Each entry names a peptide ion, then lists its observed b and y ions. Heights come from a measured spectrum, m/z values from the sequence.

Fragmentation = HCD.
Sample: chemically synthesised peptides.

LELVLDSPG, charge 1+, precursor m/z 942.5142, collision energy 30
173.092	26	y2
243.134	71	b2
260.124	14	y3
356.218	100	b3
455.286	43	b4
488.235	3	y5
568.370	7	b5
587.304	2	y6
683.397	6	b6
770.429	5	b7

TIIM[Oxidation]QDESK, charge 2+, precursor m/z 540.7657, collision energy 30
147.113	4	y1
215.139	49	b2
234.145	11	y2
328.223	6	b3
363.187	5	y3
377.158	4	y6²⁺
433.700	41	y7²⁺
475.258	2	b4
478.214	7	y4
490.242	4	y8²⁺
606.273	20	y5
753.308	50	y6
866.392	100	y7
979.477	3	y8

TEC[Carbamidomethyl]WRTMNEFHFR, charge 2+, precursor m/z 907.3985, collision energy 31
175.119	74	y1
231.098	14	b2
322.187	21	y2
391.128	20	b3
459.246	16	y3
606.315	53	y4
733.309	23	b5
735.357	28	y5
746.808	35	b11²⁺
792.353	100	y11²⁺
820.343	16	b12²⁺
849.400	18	y6
856.875	11	y12²⁺
980.441	13	y7
1081.488	46	y8
1208.482	44	b9
1355.551	40	b10
1639.678	28	b12

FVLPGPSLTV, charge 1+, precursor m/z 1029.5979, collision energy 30
247.144	6	b2
360.228	2	b3
516.303	14	y5
573.324	4	y6
670.377	100	y7
698.387	2	b7
783.461	17	y8
811.471	2	b8

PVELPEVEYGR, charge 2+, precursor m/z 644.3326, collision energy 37
175.119	8	y1
197.128	46	b2
232.140	3	y2
326.171	66	b3
395.204	17	y3
425.209	4	y7²⁺
439.255	6	b4
524.246	4	y4
623.315	17	y5
752.357	6	y6
849.410	100	y7
962.494	21	y8
1091.537	36	y9
1190.605	11	y10

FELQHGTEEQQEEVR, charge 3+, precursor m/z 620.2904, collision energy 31
175.119	28	y1
274.187	53	y2
277.118	77	b2
330.669	2	y5²⁺
390.202	6	b3
394.698	2	y6²⁺
403.230	39	y3
471.719	8	b8²⁺
532.273	84	y4
536.241	13	b9²⁺
600.270	7	b10²⁺
655.320	12	b5
660.331	100	y5
671.305	52	y11²⁺
712.341	6	b6
735.334	2	y12²⁺
788.390	42	y6
791.876	44	y13²⁺
813.389	16	b7
856.398	22	y14²⁺
917.432	21	y7
942.432	26	b8
1046.475	9	y8
1071.474	28	b9
1147.523	6	y9
1199.533	11	b10
1204.544	22	y10
1341.603	6	y11

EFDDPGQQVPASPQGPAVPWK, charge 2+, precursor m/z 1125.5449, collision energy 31
147.113	3	y1
277.118	1	b2
333.192	9	y2
430.245	74	y3
507.172	5	b4
529.313	6	y4
604.225	1	b5
661.246	3	b6
697.403	11	y6
754.425	14	y7
789.305	13	b7
872.462	4	y17²⁺
917.364	18	b8
979.536	27	y9
1016.432	27	b9
1066.568	10	y10
1137.605	3	y11
1234.658	100	y12
1333.726	12	y13
1461.785	4	y14
1743.918	2	y17

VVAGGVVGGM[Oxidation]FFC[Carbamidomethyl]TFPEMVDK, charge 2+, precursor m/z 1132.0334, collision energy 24
199.144	8	b2
262.140	17	y2
361.208	14	y3
384.224	54	b5
483.293	73	b6
492.249	13	y4
582.361	30	b7
639.382	7	b8
696.404	6	b9
718.344	100	y6
843.439	7	b10
865.412	23	y7
890.891	18	y15²⁺
966.460	12	y8
990.508	9	b11
997.446	15	y18²⁺
1032.965	23	y19²⁺
1126.491	19	y9
1137.576	14	b12
1273.559	16	y10
1297.607	6	b13
1420.628	14	y11
1545.723	14	b15
1624.684	21	y13
1681.706	74	y14
1780.774	40	y15

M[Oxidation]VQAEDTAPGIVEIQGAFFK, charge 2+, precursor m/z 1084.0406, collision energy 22
247.111	2	b2
294.181	4	y2
375.170	10	b3
441.250	8	y3
446.207	6	b4
512.287	2	y4
569.308	7	y5
575.249	8	b5
690.276	11	b6
697.367	11	y6
791.324	10	b7
810.451	5	y7
862.361	45	b8
939.493	10	y8
960.989	14	y18²⁺
1038.562	12	y9
1129.519	8	b11
1228.588	5	b12
1305.720	100	y12
1357.630	2	b13
1376.757	16	y13
1477.805	6	y14
1592.832	12	y15
1721.875	6	y16
1726.832	2	b17
1792.912	7	y17

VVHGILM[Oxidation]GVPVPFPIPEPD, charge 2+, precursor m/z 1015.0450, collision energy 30
231.098	100	y2
336.203	1	b3
360.140	1	y3
393.224	2	b4
457.193	32	y4
506.309	4	b5
619.393	4	b6
667.330	6	y6
766.428	3	b7
823.449	5	b8
911.451	4	y8
922.518	23	b9
1107.572	2	y10
1118.639	11	b11
1362.760	4	b13
1572.897	5	b15

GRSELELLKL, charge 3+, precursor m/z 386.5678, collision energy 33
132.102	5	y1
214.130	8	b2
243.686	1	y4²⁺
260.197	47	y2
301.162	9	b3
373.281	16	y3
430.204	100	b4
486.365	9	y4
543.289	33	b5
615.408	5	y5
672.331	18	b6
785.415	2	b7

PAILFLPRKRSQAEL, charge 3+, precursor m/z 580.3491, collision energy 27
132.102	2	y1
169.097	45	b2
282.181	18	b3
395.265	5	b4
542.815	3	y9²⁺
599.357	5	y10²⁺
672.891	41	y11²⁺
729.433	64	y12²⁺
785.975	100	y13²⁺
804.473	3	b14²⁺
821.494	78	y14²⁺

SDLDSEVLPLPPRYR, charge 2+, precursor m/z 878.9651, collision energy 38
175.119	39	y1
203.066	24	b2
316.150	48	b3
338.182	10	y2
431.177	48	b4
449.767	39	y7²⁺
494.283	3	y3
506.309	22	y8²⁺
518.209	15	b5
555.843	19	y9²⁺
591.336	10	y4
620.364	8	y10²⁺
647.252	29	b6
663.880	100	y11²⁺
688.389	64	y5
721.394	7	y12²⁺
746.320	13	b7
777.936	64	y13²⁺
801.473	10	y6
859.404	3	b8
898.526	100	y7
1011.610	25	y8
1110.678	12	y9
1239.721	4	y10
1326.753	5	y11
1419.748	3	b13

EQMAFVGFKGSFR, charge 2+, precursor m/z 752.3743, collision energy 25
175.119	5	y1
258.108	38	b2
322.187	2	y2
389.149	17	b3
409.219	4	y3
460.186	18	b4
466.241	23	y4
522.785	12	y9²⁺
558.303	15	y10²⁺
594.336	14	y5
607.254	18	b5
623.824	40	y11²⁺
687.853	18	y12²⁺
706.323	14	b6
741.404	16	y6
763.344	5	b7
798.426	100	y7
897.494	52	y8
910.413	4	b8
1044.562	54	y9
1095.529	2	b10
1115.600	41	y10
1246.640	33	y11
1329.630	1	b12